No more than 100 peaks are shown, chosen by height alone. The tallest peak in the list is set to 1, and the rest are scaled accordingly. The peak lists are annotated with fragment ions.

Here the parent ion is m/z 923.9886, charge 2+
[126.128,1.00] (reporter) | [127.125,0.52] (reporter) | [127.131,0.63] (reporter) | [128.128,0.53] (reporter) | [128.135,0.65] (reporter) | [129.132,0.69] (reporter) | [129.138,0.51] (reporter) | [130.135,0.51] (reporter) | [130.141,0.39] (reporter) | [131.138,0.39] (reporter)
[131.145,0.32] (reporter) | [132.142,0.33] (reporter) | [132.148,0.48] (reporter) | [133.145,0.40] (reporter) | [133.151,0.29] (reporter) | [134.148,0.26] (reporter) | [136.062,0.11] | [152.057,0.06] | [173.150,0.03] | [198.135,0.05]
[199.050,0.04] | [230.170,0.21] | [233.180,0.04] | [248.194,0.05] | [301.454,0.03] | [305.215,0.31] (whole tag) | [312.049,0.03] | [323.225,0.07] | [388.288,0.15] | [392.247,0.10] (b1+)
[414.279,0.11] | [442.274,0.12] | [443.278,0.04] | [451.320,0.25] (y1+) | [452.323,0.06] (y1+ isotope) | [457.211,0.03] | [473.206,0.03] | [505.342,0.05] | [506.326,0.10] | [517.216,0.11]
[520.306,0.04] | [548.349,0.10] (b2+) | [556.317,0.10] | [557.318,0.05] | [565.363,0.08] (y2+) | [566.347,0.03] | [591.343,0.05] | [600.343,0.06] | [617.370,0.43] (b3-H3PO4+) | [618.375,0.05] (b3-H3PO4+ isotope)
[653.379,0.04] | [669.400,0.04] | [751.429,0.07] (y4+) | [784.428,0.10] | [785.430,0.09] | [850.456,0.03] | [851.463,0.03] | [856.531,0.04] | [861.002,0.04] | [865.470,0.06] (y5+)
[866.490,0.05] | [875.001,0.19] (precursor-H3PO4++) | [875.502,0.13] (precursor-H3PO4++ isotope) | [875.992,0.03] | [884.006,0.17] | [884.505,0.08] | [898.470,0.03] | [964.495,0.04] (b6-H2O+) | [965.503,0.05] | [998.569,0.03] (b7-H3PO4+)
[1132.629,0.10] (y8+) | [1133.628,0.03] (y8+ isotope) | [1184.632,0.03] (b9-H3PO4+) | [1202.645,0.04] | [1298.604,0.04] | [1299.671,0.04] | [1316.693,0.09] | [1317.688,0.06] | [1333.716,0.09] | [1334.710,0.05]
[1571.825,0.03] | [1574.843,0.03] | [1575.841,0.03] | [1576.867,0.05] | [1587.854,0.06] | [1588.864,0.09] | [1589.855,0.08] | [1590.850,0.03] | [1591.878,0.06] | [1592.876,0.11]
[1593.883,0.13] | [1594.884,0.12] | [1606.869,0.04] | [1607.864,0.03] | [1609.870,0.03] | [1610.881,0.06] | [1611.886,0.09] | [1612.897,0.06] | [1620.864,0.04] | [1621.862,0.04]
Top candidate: [TMTpro]-SRS[Phospho]PAVNGENK[TMTpro]
P(correct): 99%
Elemental formula: C62[13C]14H130N19[15N]4O27P | Precursor mass error: +1.7 ppm | Intensity explained: 70% | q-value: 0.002 | Organism: Mus musculus | Residues the ladder does not order: P4-V6, G8-E9

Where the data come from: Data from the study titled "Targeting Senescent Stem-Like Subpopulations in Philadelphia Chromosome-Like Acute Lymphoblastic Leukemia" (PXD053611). The origin of the sample is Mus musculus. For digestion, trypsin was used. The mass spectrometer used was Q Exactive HF, with HCD as the fragmentation method.